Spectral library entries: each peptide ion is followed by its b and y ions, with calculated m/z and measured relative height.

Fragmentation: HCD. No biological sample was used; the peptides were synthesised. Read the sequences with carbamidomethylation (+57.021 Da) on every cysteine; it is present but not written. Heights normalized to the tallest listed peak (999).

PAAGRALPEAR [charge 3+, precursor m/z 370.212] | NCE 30
169.097 <50> = b_2
175.119 <120> = y_1
236.629 <20> = y_4(2+)
246.156 <160> = y_2
262.651 <10> = b_6(2+)
319.193 <30> = b_7(2+)
375.199 <20> = y_3
435.251 <30> = y_8(2+)
470.770 <380> = y_9(2+)
472.251 <190> = y_4
506.288 <999> = y_10(2+)
585.336 <50> = y_5
656.373 <80> = y_6

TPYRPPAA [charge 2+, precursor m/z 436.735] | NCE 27
161.092 <10> = y_2
199.108 <100> = b_2
258.145 <40> = y_3
308.166 <40> = b_5(2+)
355.198 <80> = y_4
356.692 <20> = b_6(2+)
386.211 <999> = y_7(2+)
392.211 <70> = b_7(2+)
511.299 <100> = y_5
518.272 <50> = b_4
674.362 <450> = y_6
771.415 <210> = y_7
783.415 <30> = b_7

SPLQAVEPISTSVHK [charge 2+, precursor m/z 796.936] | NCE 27
147.113 <30> = y_1
185.092 <170> = b_2
284.172 <190> = y_2
298.176 <210> = b_3
426.235 <400> = b_4
470.272 <60> = y_4
497.272 <390> = b_5
571.320 <50> = y_5
596.340 <390> = b_6
648.351 <100> = y_12(2+)
658.352 <200> = y_6
704.893 <130> = y_13(2+)
723.883 <100> = b_14(2+)
725.383 <310> = b_7
753.420 <110> = y_14(2+)
868.489 <999> = y_8
935.520 <50> = b_9
997.531 <799> = y_9
1022.552 <40> = b_10
1096.600 <659> = y_10
1123.599 <30> = b_11
1167.637 <659> = y_11
1295.695 <190> = y_12
1408.779 <100> = y_13

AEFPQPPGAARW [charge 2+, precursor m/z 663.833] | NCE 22
201.087 <90> = b_2
348.155 <100> = b_3
361.198 <10> = y_2
377.703 <110> = y_7(2+)
432.235 <10> = y_3
445.208 <20> = b_4
490.259 <999> = y_9(2+)
561.788 <20> = b_11(2+)
563.793 <509> = y_10(2+)
573.267 <170> = b_5
657.347 <50> = y_6
670.320 <20> = b_6
754.399 <619> = y_7
882.458 <50> = y_8
979.511 <250> = y_9
1126.579 <20> = y_10

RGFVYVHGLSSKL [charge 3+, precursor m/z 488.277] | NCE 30
132.102 <764> = y_1
260.197 <118> = y_2
347.229 <118> = y_3
371.216 <353> = y_7(2+)
430.232 <529> = b_7(2+)
434.261 <118> = y_4
458.743 <764> = b_8(2+)
460.267 <294> = b_4
515.285 <470> = b_9(2+)
558.801 <353> = b_10(2+)
602.317 <353> = b_11(2+)
604.366 <353> = y_6
623.330 <529> = b_5
666.365 <353> = b_12(2+)
722.398 <999> = b_6
741.425 <176> = y_7
859.457 <59> = b_7

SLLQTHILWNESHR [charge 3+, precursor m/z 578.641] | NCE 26
175.119 <80> = y_1
201.123 <380> = b_2
314.207 <30> = b_3
399.210 <40> = y_3
414.691 <40> = y_6(2+)
528.253 <60> = y_4
596.305 <90> = y_9(2+)
642.295 <170> = y_5
646.828 <210> = y_10(2+)
680.373 <30> = b_6
710.858 <230> = y_11(2+)
711.872 <70> = b_12(2+)
767.400 <999> = y_12(2+)
793.457 <40> = b_7
828.375 <130> = y_6
906.541 <60> = b_8
941.459 <90> = y_7
1054.543 <40> = y_8

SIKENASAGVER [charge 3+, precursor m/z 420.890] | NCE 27
175.119 <100> = y_1
201.123 <90> = b_2
202.119 <20> = y_3(2+)
230.629 <20> = y_4(2+)
266.148 <50> = y_5(2+)
286.656 <20> = b_5(2+)
304.162 <160> = y_2
309.664 <20> = y_6(2+)
322.174 <30> = b_6(2+)
365.690 <40> = b_7(2+)
403.230 <120> = y_3
458.261 <20> = b_4
460.251 <999> = y_4
530.773 <190> = y_10(2+)
531.289 <789> = y_5
572.304 <150> = b_5
618.321 <270> = y_6
643.341 <160> = b_6
689.358 <10> = y_7
730.373 <40> = b_7
803.401 <20> = y_8
932.443 <10> = y_9

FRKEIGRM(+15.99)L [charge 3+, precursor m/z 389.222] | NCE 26
216.640 <95> = b_3(2+)
281.161 <714> = b_4(2+)
303.176 <95> = y_5(2+)
304.177 <143> = b_2
337.703 <428> = b_5(2+)
432.272 <380> = b_3
444.264 <95> = b_7(2+)
492.260 <999> = y_4
509.795 <95> = y_8(2+)
517.782 <95> = b_8(2+)
561.314 <380> = b_4
605.344 <238> = y_5